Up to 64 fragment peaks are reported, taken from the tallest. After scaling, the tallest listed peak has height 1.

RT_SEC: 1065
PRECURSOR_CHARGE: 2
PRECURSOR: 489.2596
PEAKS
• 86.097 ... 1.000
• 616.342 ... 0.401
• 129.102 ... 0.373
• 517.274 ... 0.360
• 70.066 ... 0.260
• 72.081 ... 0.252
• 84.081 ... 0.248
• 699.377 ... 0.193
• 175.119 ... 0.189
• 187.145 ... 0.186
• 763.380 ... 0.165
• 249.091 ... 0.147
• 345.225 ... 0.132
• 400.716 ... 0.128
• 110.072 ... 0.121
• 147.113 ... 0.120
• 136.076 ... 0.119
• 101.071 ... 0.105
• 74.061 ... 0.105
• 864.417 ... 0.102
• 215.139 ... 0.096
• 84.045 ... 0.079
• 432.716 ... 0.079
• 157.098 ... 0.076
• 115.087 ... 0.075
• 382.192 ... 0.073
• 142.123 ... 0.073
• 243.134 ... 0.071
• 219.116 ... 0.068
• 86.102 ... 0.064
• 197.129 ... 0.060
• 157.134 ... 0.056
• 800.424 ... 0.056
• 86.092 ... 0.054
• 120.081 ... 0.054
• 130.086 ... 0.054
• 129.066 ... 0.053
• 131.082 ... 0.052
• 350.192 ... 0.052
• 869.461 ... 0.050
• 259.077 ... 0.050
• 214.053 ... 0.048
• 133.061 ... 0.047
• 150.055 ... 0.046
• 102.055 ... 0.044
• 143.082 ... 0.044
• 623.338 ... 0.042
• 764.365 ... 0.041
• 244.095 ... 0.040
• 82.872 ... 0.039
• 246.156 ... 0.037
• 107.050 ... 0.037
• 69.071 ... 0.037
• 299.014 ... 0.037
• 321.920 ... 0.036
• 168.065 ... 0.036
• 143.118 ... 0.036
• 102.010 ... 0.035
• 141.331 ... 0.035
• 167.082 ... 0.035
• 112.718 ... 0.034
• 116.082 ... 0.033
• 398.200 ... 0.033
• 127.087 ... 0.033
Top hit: ITM[Oxidation]VGDVAR
P(correct): 0.99
Modified residues: oxidation on M3
Chemical formula: C40H72N12O14S
Calculated monoisotopic mass: 976.5012 Da
Share of listed intensity explained: 60%
Bond coverage: 7 of 8
Order not fixed by the main ion series: G5-D6
Interpreted peaks: 72.081: imm V | 74.061: imm T | 86.097: imm L/I | 129.102: internal VG-CO | 157.098: internal VG | 175.119: y1 | 187.145: a2 | 197.129: b2-H2O | 215.139: b2 | 246.156: y2 | 249.091: internal TM[Oxidation] | 345.225: y3 | 350.192: y7-CH4SO++ | 382.192: y7++ | 400.716: y8-CH4SO++ | 432.716: y8++ | 517.274: y5 | 616.342: y6 | 699.377: y7-CH4SO | 763.380: y7 | 800.424: y8-CH4SO

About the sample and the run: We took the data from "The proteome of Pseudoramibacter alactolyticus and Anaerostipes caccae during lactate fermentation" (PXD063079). Species in the dataset: Anaerostipes caccae and Pseudoramibacter alactolyticus. Conditions of this sample: material: cells; time: mid-exponential phase. Protein cleavage by trypsin. These are HCD spectra acquired on Q Exactive.